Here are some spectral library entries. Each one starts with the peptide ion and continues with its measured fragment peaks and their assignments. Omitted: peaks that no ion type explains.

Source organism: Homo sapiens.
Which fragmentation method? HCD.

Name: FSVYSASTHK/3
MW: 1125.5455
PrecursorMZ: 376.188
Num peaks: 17
110.071 6 imm H
120.081 100 imm F
129.102 6 y1-H2O
136.076 47 imm Y
147.113 4 y1
159.113 40 int(SV-CO)
187.107 13 int(SV)
207.113 7 a2
266.162 4 y2-H2O
284.171 5 y2
316.166 5 b3-H2O
397.194 7 y7^2+
472.254 14 y4
543.286 14 y5
630.315 39 y6
775.369 8 y7-H2O
793.383 30 y7
Estimated probability: 99%

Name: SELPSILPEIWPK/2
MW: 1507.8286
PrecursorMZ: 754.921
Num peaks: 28
129.102 2 y1-H2O
147.112 3 y1
157.097 4 int(PS-CO)
167.081 5 int(PS-H2O)
185.092 16 int(PS)
189.086 19 a2
211.143 3 int(LP)
217.081 91 b2
244.164 24 y2
280.164 22 int(LPS-H2O)
298.176 35 int(LPS)
330.165 7 b3
340.185 7 int(ELP)
385.214 3 y6^2+
411.261 23 int(LPSI)
430.243 17 y3
496.240 5 b5-H2O
526.266 6 int(PEIW)
543.327 6 y4
590.341 46 y10^2+
609.323 3 b6-H2O
646.883 11 y11^2+
769.422 100 y6
882.508 40 y7
995.589 19 y8
1082.625 25 y9
1179.676 66 y10
1292.751 4 y11
Estimated probability: 99%

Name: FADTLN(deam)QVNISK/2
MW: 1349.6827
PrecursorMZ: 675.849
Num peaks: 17
120.081 100 imm F
129.101 4 y1-H2O
147.113 7 y1
191.118 45 a2
217.082 20 int(DT)
219.113 34 b2
234.145 22 y2
288.121 5 int(ADT)
334.139 21 b3
461.273 22 y4
560.339 8 y5
688.389 12 y6
803.423 60 y7
916.506 28 y8
1017.551 28 y9
1132.585 35 y10
1203.624 10 y11
Estimated probability: 90%
Close rivals: FADTLNQ(deam)VNISK - 5%

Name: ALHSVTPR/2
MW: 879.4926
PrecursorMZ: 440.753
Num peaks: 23
110.072 64 imm H
157.133 17 a2
158.092 3 y1-NH3
175.119 9 y1
185.128 3 b2
225.097 10 int(HS)
251.150 5 int(LH)
255.145 10 y2-NH3
272.171 6 y2
304.176 12 b3-H2O
322.187 17 b3
339.687 50 y6-H2O^2+
348.693 94 y6^2+
373.220 8 y3
391.210 2 b4-H2O
396.231 5 y7-H2O^2+
405.234 5 y7^2+
409.219 4 b4
431.749 7 precursor-H2O^2+
472.288 20 y4
541.308 4 y5-H2O
559.320 100 y5
696.381 29 y6
Estimated probability: 99%

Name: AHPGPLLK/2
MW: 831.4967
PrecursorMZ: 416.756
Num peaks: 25
110.071 19 imm H
127.087 1 int(PG-CO)
129.102 5 y1-H2O
130.086 5 y1-NH3
147.113 6 y1
155.081 8 int(PG)
181.108 36 a2
183.149 5 int(PL-CO)
209.103 100 b2
211.143 6 int(PL)
235.119 2 int(HP)
242.186 2 y2-H2O
252.134 9 int(PGP)
260.196 6 y2
268.165 4 int(GPL)
312.707 2 y6^2+
324.228 4 int(PLL)
363.177 1 b4
365.218 29 int(PGPL)
381.241 5 y7^2+
470.333 11 y4
478.301 23 int(PGPLL)
527.354 8 y5
573.314 3 b6
624.407 64 y6
Estimated probability: 99%